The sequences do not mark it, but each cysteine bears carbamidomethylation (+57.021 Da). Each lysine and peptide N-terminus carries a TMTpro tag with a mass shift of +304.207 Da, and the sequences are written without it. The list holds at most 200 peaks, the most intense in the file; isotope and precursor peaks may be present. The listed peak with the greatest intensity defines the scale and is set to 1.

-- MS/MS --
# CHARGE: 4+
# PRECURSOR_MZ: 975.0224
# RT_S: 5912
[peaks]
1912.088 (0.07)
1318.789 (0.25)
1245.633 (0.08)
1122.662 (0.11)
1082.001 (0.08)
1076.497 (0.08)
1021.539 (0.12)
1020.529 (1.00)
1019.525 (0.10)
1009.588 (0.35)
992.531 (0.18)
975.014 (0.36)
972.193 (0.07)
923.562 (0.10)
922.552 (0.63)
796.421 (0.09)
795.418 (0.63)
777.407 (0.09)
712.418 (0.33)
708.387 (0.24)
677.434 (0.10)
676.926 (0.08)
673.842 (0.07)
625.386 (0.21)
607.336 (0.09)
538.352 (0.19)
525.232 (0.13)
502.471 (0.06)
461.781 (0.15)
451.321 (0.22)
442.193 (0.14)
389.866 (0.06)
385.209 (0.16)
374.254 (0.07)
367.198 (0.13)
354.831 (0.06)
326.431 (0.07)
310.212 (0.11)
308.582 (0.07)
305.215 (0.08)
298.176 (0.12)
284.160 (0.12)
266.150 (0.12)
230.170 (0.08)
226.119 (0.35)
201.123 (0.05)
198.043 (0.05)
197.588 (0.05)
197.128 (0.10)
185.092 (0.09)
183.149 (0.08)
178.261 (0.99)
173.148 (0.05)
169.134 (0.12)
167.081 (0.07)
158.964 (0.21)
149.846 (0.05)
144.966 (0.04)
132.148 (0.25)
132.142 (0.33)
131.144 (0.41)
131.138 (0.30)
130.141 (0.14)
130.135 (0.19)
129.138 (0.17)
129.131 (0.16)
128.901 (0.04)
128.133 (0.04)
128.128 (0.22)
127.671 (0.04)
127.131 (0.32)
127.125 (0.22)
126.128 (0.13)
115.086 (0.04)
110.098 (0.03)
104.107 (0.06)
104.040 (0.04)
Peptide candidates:
- SNTTSPQPQTDTFSLADVPSVTPVLSPLSSSK	0.90
PTMs: only the fixed ones
Precursor mass error: +1.4 ppm
Backbone bonds with an ion: 13 of 31
Protein match: Muscular LMNA-interacting protein (Mlip, Q5FW52)
Position in protein: 511-542
Species: Mus musculus
Fragment annotation:
| m/z | ion |
|---|---|
| 451.321 | y1 |
| 538.352 | y2 |
| 625.386 | y3 |
| 712.418 | y4 |
| 922.552 | y6 |
| 461.781 | y6++ |
| 1009.588 | y7 |
| 1122.662 | y8 |
| 1318.789 | y10 |
| 607.336 | b3 |
| 708.387 | b4 |
| 795.418 | b5 |
| 1020.529 | b7 |
| 1245.633 | b9 |
| 777.407 | b5-H2O |
| 992.531 | a7 |
| 167.081 | int SP-H2O |
| 169.134 | int VP-CO |
| 185.092 | int SP |
| 197.128 | int VP |
| 201.123 | int SL |
| 226.119 | int PQ |
| 266.150 | int VPS-H2O |
| 284.160 | int VPS |
| 298.176 | int VTP |
| 310.212 | int PVL |
| 385.209 | int PSVT |
| 442.193 | int PQTD |
| 305.215 | cleaved tag |
| 126.128 | tag reporter |
| 127.125 | tag reporter |
| 127.131 | tag reporter |
| 128.128 | tag reporter |
| 128.133 | tag reporter |
| 129.131 | tag reporter |
| 129.138 | tag reporter |
| 130.135 | tag reporter |
| 130.141 | tag reporter |
| 131.138 | tag reporter |
| 131.144 | tag reporter |
| 132.142 | tag reporter |
| 132.148 | tag reporter |
| 796.421 | b5 iso1 |
| 923.562 | y6 iso1 |
| 1021.539 | b7 iso1 |

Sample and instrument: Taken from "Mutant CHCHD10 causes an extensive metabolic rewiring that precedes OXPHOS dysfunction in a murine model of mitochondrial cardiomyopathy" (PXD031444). The sample under study is from Mus musculus. Experimental condition: material: heart. Cleaved with trypsin. Instrument: Orbitrap Fusion Lumos; fragmentation: HCD.